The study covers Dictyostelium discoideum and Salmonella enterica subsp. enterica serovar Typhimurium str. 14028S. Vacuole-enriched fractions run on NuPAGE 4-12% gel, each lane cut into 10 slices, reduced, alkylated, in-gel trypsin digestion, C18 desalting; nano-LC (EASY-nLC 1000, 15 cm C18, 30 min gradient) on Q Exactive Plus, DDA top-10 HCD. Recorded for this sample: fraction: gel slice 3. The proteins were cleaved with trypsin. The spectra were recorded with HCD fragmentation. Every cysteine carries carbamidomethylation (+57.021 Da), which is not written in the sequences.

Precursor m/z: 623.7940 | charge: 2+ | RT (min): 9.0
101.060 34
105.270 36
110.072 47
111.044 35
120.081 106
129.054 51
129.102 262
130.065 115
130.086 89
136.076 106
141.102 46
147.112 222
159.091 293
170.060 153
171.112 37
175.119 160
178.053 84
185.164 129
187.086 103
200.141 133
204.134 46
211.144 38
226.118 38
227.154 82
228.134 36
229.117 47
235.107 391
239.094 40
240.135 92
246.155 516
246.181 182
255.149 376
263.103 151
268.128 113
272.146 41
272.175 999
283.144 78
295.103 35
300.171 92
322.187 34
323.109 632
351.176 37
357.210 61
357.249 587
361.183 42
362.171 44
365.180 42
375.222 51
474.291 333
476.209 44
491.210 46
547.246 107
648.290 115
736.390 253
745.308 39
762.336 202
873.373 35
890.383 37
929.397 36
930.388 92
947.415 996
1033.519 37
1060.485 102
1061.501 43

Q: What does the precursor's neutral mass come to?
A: 1245.573 Da, the result of (m/z minus 1.00728) times 2.

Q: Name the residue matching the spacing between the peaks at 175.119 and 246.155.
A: The gap comes to 71.036. The residue that fits is alanine (A), residue mass 71.037.

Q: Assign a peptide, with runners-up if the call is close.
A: WIGQNTADDAR (99%)

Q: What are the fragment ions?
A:
175.119: y1
246.155: y2
361.183: y3
476.209: y4
547.246: y5
648.290: y6
762.336: y7
947.415: y9
300.171: b2
745.308: y7-NH3
873.373: y8-NH3
929.397: y9-H2O
930.388: y9-NH3
272.175: a2
171.112: IG internal
159.091: imm. W